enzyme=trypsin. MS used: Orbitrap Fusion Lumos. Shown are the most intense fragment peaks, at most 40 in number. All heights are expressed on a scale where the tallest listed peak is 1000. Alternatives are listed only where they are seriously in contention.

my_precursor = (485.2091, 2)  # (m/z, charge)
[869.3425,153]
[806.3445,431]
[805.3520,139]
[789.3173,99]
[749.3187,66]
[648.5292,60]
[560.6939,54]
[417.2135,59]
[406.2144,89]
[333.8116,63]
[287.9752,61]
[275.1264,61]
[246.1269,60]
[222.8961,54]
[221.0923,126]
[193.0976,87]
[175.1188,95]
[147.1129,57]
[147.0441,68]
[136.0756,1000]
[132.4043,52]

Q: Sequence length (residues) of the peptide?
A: Its length is 8 residues.

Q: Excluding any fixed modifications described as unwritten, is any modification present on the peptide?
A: Yes. Present: carbamidomethylation on C6.

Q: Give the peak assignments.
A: {"147.1129": "y1", "406.2144": "y3", "749.3187": "y6", "806.3445": "y7", "221.0923": "b2", "789.3173": "y7-NH3", "193.0976": "a2", "136.0756": "immonium Y"}

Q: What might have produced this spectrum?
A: YGNDNC(cam)VK
ID confidence: confident, 98%

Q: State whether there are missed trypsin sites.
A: Zero missed sites.